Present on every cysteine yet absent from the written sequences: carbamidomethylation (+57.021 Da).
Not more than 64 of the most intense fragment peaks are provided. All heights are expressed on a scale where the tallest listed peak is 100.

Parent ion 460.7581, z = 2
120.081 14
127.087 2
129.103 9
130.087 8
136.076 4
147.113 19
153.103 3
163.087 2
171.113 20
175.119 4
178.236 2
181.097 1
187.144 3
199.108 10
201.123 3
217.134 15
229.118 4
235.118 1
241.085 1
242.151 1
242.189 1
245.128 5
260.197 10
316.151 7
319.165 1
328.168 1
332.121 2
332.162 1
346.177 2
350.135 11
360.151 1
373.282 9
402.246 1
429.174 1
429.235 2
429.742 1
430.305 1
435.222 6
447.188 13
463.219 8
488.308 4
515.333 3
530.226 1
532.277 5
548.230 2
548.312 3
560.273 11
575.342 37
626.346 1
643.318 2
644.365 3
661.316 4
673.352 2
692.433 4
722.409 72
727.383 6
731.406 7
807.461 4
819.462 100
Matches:
1. TPFSDLLK, probability 0.99
PTMs: none; Chemical formula: C43H69N9O13; Calculated mass: 919.5015 Da; Mass error: +0.2 ppm; Intensity explained: 84%; Bond coverage: 7 of 7; From protein: Uncharacterized protein LOC113498285 (LOC113498285, A0A7E5W162); Residues: 1017-1024; Species: Trichoplusia ni
Assignments:
  120.081 immonium F
  129.103 y1-H2O
  130.087 y1-NH3
  147.113 y1
  171.113 a2
  181.097 b2-H2O
  199.108 b2
  201.123 internal-DL-CO
  217.134 internal-PF-CO
  229.118 internal-DL
  245.128 internal-PF
  260.197 y2
  316.151 internal-SDL
  328.168 b3-H2O
  332.162 internal-PFS
  346.177 b3
  350.135 internal-FSD
  373.282 y3
  429.235 internal-SDLL
  447.188 internal-PFSD
  463.219 internal-FSDL
  488.308 y4
  530.226 b5-H2O
  548.230 b5
  560.273 internal-PFSDL
  575.342 y5
  643.318 b6-H2O
  661.316 b6
  673.352 internal-PFSDLL
  722.409 y6
  819.462 y7

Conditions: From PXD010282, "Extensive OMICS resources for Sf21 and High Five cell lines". Organisms in this study: Spodoptera frugiperda and Trichoplusia ni. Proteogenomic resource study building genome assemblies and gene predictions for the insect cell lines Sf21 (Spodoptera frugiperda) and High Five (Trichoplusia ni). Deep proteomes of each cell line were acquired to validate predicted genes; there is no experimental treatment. Sample conditions: strain: High Five; material: cells; extract: tryptic peptides, high pH reversed-phase prefractionated; method: MaxQuant Andromeda peak list, HCD FTMS. Digestion protease: trypsin. Where isotope peaks gave a fragment's charge, it was converted to its singly charged m/z.